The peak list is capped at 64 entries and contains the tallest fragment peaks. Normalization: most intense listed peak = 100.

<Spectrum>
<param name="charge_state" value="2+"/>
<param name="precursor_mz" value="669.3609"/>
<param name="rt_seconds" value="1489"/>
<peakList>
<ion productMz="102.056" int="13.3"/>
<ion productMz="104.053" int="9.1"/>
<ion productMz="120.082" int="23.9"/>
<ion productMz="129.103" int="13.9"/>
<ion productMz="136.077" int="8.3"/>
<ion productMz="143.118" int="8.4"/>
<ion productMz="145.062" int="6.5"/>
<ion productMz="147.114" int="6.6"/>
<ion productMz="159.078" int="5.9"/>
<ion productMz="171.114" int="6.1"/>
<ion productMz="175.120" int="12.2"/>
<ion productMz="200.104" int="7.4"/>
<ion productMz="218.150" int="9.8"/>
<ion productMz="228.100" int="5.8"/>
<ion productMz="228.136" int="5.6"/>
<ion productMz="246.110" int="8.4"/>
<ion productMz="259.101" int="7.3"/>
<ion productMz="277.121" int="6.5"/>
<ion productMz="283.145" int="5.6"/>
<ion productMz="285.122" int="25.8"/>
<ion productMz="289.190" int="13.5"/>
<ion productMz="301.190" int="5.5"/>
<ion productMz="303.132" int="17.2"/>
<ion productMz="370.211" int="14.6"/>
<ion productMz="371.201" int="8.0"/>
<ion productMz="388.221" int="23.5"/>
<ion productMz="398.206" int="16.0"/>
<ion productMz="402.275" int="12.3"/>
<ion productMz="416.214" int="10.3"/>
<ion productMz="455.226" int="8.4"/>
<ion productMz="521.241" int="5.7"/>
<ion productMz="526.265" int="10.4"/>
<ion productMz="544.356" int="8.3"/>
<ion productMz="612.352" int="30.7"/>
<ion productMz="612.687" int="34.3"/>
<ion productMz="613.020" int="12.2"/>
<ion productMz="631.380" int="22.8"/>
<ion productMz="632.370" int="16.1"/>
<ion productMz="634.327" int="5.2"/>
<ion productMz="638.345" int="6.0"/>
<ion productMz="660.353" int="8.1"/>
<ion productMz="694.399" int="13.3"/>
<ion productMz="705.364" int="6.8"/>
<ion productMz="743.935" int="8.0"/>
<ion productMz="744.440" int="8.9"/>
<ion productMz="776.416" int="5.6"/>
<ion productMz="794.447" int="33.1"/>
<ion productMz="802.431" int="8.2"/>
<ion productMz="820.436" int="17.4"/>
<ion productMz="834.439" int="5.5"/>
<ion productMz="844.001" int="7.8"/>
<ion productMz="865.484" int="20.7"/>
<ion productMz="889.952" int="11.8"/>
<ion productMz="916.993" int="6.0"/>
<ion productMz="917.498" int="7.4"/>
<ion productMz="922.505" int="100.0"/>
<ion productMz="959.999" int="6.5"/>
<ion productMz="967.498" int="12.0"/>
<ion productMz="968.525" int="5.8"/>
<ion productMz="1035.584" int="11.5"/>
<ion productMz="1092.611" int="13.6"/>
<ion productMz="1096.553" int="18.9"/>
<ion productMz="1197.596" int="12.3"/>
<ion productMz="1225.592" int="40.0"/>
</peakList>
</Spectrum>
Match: SGTGLGAYSAALAAK
ID confidence: 99%
Competing matches: n/a
Molecular formula: C58H96N16O20
Calculated mass: 1336.6987 Da
Precursor error: +6.4 ppm
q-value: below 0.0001
Residues the ladder does not order: S1-G2
Annotated peaks: 922.505 is y10, 794.447 is y8, 285.122 is b4-H2O, 388.221 is a5, 631.380 is y7, 865.484 is y9, 303.132 is b4, 398.206 is b5-H2O, 129.103 is y1-H2O, 1092.611 is y12, 289.190 is y3, 402.275 is y4, 1035.584 is y11, 526.265 is b7-H2O, 416.214 is b5, 218.150 is y2, 455.226 is b6-H2O, 246.110 is b3, 143.118 is internal GL-CO, 136.077 is imm Y, 544.356 is y6, 660.353 is parent-H2O++, 147.114 is y1, 145.062 is b2, 171.114 is internal GL, 159.078 is internal GT, 228.100 is b3-H2O, 228.136 is internal GLG

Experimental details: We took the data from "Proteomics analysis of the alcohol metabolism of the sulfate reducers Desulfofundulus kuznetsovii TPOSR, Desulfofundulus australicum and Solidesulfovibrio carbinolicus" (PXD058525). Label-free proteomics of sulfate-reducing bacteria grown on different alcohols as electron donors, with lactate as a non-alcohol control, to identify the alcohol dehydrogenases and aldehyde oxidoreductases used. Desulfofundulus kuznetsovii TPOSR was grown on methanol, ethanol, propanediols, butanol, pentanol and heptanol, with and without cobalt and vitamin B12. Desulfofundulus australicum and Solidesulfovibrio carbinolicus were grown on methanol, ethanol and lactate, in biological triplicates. The digesting enzyme was trypsin. Precursors were fragmented using HCD; instrument: Orbitrap Exploris 480.